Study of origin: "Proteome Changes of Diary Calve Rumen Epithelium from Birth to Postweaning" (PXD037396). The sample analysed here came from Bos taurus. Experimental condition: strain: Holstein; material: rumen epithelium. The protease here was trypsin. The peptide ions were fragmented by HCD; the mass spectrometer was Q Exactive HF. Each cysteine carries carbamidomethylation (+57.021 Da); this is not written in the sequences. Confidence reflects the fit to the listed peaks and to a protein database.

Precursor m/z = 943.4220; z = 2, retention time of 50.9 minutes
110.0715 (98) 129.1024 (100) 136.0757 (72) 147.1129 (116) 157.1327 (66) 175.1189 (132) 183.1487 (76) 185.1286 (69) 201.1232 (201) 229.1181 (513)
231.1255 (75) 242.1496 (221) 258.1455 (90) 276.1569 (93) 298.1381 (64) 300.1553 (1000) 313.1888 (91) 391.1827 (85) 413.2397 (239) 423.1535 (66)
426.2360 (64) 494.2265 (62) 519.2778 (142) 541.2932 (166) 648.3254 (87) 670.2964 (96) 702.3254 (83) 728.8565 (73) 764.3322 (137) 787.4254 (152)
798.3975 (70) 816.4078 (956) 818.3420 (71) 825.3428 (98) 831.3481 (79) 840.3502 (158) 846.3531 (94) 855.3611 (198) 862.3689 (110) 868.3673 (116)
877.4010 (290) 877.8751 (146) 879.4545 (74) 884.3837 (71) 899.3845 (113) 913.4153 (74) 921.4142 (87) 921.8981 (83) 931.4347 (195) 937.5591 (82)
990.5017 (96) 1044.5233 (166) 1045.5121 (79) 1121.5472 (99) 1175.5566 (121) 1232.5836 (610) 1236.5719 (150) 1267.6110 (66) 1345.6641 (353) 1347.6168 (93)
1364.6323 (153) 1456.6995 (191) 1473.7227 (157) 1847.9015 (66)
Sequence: YGSDVQDMILSNAMADR - probable, 90%
Monoisotopic mass: 1884.8346 Da; Intensity explained: 10%; Measured neutral mass: 1884.829 Da
Ion assignments:
Y immonium	136.0757
y1	175.1189
b4	423.1535
y7	764.3322
y9	990.5017
y10	1121.5472
y11	1236.5719
y12-NH3	1347.6168
y12	1364.6323
Apparently also in the isolation window: DLAIQLGMLDPAEKDEK, charge 2, m/z 943.48; its peaks: y1 147.1129, b2 229.1181, y2 276.1569, b3 300.1553, y3 391.1827, b4 413.2397, y4 519.2778, y7 816.4078, y8 931.4347, y9 1044.5233, y10 1175.5566, y11 1232.5836, y12 1345.6641, y13 1473.7227